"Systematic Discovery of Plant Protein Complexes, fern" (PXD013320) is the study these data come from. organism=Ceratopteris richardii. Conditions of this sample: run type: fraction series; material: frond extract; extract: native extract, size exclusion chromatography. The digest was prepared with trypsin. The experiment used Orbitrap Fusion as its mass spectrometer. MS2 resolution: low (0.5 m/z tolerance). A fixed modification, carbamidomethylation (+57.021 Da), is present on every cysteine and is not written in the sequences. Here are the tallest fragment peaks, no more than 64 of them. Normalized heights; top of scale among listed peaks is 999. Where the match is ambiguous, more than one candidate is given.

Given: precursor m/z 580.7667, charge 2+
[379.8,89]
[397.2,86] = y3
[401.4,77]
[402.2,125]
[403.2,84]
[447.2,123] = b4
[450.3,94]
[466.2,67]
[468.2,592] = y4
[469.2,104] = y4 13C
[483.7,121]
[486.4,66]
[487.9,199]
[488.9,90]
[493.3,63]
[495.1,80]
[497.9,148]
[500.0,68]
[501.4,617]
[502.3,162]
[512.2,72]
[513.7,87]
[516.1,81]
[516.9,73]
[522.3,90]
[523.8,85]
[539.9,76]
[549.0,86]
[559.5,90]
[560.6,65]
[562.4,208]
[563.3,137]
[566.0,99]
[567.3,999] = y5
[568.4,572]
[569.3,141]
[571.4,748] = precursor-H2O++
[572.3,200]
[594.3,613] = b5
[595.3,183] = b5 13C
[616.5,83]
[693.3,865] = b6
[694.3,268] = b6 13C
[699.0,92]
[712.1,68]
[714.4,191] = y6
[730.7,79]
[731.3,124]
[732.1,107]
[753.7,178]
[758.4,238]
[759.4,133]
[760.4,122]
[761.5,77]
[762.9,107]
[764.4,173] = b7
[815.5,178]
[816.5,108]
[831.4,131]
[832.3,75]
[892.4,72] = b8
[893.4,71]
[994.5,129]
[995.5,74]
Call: GM[Oxidation]ELFVAQSY
Reliability: 95%
Calculated mass: 1159.5220 Da | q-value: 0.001 | Taxon: Ceratopteris richardii | Peptide ends: one end was not made by the enzyme | Order not shown by the fragments: G1-L4, S9-Y10